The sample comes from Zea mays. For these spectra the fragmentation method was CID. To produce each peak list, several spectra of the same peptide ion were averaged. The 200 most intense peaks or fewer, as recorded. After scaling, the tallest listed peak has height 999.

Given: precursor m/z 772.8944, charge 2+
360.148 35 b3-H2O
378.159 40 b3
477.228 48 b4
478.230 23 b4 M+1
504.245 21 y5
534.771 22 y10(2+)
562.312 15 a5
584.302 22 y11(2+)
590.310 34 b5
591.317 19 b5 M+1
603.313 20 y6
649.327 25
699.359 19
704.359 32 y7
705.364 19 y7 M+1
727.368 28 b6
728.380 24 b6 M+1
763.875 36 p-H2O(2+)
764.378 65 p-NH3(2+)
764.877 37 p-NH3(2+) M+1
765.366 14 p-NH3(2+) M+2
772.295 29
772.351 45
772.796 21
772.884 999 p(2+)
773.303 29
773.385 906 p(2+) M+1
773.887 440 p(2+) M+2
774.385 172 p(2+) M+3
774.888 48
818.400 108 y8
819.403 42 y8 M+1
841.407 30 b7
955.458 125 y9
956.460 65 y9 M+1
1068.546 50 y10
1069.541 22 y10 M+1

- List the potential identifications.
  1. FTEVIHNTVSQGGR | near certain, 99%

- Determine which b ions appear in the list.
  b3, b4, b5, b6 and b7.